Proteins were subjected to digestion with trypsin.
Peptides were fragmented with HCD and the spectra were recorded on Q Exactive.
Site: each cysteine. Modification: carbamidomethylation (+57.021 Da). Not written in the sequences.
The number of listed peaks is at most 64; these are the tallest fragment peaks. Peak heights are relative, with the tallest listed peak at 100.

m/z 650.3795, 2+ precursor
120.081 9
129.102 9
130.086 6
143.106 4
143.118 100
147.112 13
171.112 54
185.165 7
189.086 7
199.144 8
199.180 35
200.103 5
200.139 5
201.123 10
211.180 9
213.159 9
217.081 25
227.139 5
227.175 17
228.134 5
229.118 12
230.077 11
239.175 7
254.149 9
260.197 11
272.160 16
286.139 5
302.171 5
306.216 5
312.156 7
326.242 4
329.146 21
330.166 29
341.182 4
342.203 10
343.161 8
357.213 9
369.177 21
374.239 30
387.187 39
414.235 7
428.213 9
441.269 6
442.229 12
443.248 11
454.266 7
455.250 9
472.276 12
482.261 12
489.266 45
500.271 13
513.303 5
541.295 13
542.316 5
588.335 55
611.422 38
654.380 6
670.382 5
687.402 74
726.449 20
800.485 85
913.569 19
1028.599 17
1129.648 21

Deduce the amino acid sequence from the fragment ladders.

At charge 2+, a precursor m/z of 650.3795 gives a neutral mass of 1298.744 Da.

From the C-terminus, the y series, with water plus one proton (19.018) as its origin:
y1 147.112: +128.094 = K
y2 260.197: +113.085 = L/I
y3 374.239: +114.042 = N
y4 489.266: +115.027 = D
y5 588.335: +99.069 = V
y6 687.402: +99.067 = V
y7 800.485: +113.083 = L/I
y8 913.569: +113.084 = L/I
y9 1028.599: +115.030 = D
y10 1129.648: +101.049 = T
Step from the last y ion to MH+: 170.10 = perhaps A + V, or G + L/I (order unknown)

b ions: N-terminus first, starting mass one proton (1.007):
b2 171.112: +170.105 = perhaps A + V, or G + L/I (order unknown)
b3 272.160: +101.048 = T
b4 387.187: +115.027 = D
b5 500.271: +113.084 = L/I

From these steps alone: [gap 170.105]TDLLVVDNLK. I and L are not distinguished.

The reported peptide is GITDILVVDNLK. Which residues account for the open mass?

170.105 = GI (calculated 170.106)
Its calculated mass is 1298.745 Da, and the precursor gives 1298.744.

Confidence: 99%
Labelled peaks:
* 143.12 = a2
* 800.49 = y7
* 687.40 = y6
* 588.34 = y5
* 171.11 = b2
* 489.27 = y4
* 387.19 = b4
* 199.18 = int(IL-CO)
* 374.24 = y3
* 330.17 = int(ITD)
* 217.08 = int(TD)
* 329.15 = int(VDN)
* 369.18 = b4-H2O
* 1129.65 = y10
* 913.57 = y8
* 227.18 = int(IL)
* 1028.60 = y9
* 272.16 = b3
* 500.27 = b5
* 147.11 = y1
* 229.12 = int(DI)
* 442.23 = int(VDNL)
* 472.28 = a5
* 482.26 = b5-H2O
* 260.20 = y2
* 443.25 = int(ITDI)
* 230.08 = int(DN)
* 342.20 = int(DIL)
* 201.12 = int(DI-CO)
* 357.21 = y3-NH3
* 213.16 = int(LV)
* 254.15 = b3-H2O
* 428.21 = int(VVDN)
* 129.10 = y1-H2O
* 343.16 = int(DNL)
* 199.14 = int(VV)
* 312.16 = int(ITD-H2O)
* 185.17 = int(LV-CO)
* 189.09 = int(TD-CO)
* 441.27 = int(DILV)
* 130.09 = y1-NH3
* 200.14 = int(NL-CO)
* 670.38 = y6-NH3
* 228.13 = int(NL)
* 326.24 = int(ILV)